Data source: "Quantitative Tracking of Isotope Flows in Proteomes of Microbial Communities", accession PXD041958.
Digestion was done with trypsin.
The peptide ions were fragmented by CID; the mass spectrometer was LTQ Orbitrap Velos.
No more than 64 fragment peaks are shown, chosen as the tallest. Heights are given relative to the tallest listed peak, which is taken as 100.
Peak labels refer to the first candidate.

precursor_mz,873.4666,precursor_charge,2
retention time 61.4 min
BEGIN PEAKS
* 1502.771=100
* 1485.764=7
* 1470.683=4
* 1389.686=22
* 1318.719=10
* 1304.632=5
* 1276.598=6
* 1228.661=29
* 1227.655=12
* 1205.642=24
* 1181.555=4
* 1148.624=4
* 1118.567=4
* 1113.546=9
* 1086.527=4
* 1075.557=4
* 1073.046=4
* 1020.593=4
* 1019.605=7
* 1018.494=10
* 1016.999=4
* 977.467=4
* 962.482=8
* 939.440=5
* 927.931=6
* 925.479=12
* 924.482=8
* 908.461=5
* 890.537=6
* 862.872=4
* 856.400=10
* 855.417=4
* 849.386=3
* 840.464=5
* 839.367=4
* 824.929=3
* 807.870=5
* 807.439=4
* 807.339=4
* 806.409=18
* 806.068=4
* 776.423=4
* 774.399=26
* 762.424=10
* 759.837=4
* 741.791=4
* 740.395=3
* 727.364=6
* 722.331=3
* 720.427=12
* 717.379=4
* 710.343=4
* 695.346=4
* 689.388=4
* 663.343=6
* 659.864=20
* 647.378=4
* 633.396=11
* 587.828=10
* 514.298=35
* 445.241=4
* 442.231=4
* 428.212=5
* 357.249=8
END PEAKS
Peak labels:
357.25,y3 +IPK
633.40,y5 +YI
890.54,y7 +KE
1148.62,y9 +EE
1205.64,y10 +G
1318.72,y11 +L
659.86,y11(2+)
717.38,y12(2+) +D
774.40,y13(2+) +N
428.21,b4
727.36,b7 +LGE
856.40,b8 +E
1113.55,b10 +KE
1276.60,b11 +Y
1389.69,b12 +I
695.35,b12(2+)
1502.77,b13 +I
710.34,b7-17
839.37,b8-17
1485.76,b13-17
442.23,internal-VNDL
Sequences that fit: {"VVNDLGEEKEYIIPK": "99%"}
Mods: none | Elemental formula: C79H128N18O26 | Theoretical neutral mass: 1744.9247 Da | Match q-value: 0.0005 | Observed mass: 1744.919 Da | Order not shown by the fragments: K9-E10, P14-K15